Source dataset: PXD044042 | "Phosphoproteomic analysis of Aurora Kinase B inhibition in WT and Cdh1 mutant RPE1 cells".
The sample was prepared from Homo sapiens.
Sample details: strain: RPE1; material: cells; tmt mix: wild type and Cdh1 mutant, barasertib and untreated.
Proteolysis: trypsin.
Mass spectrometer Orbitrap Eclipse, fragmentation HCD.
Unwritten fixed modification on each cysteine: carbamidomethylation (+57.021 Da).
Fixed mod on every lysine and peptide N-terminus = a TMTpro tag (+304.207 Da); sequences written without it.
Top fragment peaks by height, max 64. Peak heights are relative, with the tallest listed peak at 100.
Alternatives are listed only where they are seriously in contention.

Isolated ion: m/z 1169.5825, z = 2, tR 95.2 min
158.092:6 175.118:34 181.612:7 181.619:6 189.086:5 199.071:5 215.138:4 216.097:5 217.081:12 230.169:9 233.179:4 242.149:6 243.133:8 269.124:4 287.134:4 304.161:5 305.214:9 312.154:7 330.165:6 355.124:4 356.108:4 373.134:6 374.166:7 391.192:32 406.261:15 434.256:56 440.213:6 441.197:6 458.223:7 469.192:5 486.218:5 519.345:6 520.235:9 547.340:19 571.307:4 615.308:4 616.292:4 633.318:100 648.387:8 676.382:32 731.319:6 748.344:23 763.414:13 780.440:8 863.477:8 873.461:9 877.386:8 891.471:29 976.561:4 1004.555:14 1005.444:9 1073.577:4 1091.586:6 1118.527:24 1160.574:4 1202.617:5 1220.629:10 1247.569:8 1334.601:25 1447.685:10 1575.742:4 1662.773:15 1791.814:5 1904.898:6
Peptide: ELESQISELQEDLESER
Reliability: firm
Modified residues: only the fixed ones
Molecular formula: C91[13C]7H161N23[15N]2O40
Calculated monoisotopic mass: 2337.1508 Da
Intensity explained: 91%
Taxon: Homo sapiens
Precursor neutral mass: 2337.150 Da
Order taken from the database: none
Annotated peaks: y1 (175.118), y2 (304.161), y3 (391.192), y4 (520.235), y5 (633.318), y6 (748.344), y7 (877.386), y8 (1005.444), y9 (1118.527), y10 (1247.569), y11 (1334.601), y12 (1447.685), y13 (1575.742), y14 (1662.773), y15 (1791.814), y16 (1904.898), b1 (434.256), b2 (547.340), b3 (676.382), b4 (763.414), b5 (891.471), b6 (1004.555), b7 (1091.586), b8 (1220.629), y1-NH3 (158.092), y2-NH3 (287.134), y3-NH3 (374.166), y5-H2O (615.308), y5-NH3 (616.292), y6-NH3 (731.319), b5-H2O (873.461), b7-H2O (1073.577), b8-H2O (1202.617), a1 (406.261), a2 (519.345), a3 (648.387), a5 (863.477), a6 (976.561), precursor-H2O^2 (1160.574), ES-CO internal (189.086), ES-H2O internal (199.071), LE-CO internal (215.138), SQ internal (216.097), ES internal (217.081), QI internal (242.149), LE internal (243.133), LES-H2O internal (312.154), LES internal (330.165), QED-H2O internal (355.124), QED internal (373.134), LESQ internal (458.223), LQED internal (486.218), cleaved tag (305.214)